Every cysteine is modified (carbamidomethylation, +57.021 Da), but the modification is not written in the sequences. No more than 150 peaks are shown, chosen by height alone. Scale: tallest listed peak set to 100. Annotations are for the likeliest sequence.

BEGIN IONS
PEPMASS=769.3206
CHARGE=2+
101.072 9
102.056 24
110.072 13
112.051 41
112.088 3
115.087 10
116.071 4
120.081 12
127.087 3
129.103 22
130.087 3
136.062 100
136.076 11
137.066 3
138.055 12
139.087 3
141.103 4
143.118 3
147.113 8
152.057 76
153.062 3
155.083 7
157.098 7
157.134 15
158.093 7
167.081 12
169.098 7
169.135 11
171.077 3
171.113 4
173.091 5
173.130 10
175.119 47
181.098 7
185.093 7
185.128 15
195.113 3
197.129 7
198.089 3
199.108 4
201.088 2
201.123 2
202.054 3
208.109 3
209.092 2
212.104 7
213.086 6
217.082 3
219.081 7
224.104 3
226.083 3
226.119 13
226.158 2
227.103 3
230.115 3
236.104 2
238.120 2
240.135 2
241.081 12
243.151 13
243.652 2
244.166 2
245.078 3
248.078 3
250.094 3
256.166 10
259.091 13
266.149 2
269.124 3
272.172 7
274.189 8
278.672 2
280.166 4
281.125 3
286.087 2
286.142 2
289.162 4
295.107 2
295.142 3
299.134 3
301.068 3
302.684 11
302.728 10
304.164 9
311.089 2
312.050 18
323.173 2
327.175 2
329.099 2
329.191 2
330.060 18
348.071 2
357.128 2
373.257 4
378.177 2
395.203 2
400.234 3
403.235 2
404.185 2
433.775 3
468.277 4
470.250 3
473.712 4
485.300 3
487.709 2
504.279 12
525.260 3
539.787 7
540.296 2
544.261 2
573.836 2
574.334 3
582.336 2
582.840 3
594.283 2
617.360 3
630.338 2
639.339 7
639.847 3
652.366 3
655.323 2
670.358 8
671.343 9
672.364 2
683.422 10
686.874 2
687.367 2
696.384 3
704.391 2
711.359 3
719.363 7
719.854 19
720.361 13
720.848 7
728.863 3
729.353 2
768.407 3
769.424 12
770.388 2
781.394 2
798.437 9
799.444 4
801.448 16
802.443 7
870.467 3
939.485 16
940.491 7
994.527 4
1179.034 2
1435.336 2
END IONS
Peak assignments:
175.119  y1
304.164  y2
403.235  y3
504.279  y4
617.360  y5
704.391  y6
801.448  y7
185.128  b2
256.166  b3
158.093  y1-NH3
687.367  y6-NH3
870.467  y8-H3PO4
157.134  a2
102.056  immonium E
112.088  immonium R-NH3
Hits:
1. ALAM[Oxidation]S[Phospho]S[Phospho]PSLTVER, fairly confident
Theoretical neutral mass: 1536.6296 Da
Mass error: -1.9 ppm
Intensity explained: 16%
Source protein: Uncharacterized protein (NCU05915, Q7S0M5)
Organism: Neurospora crassa
Residues whose order the peaks leave open: A1-L2, M4-S6

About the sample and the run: Organism: Neurospora crassa. The peptides come from proteins digested with trypsin. Run on Q Exactive.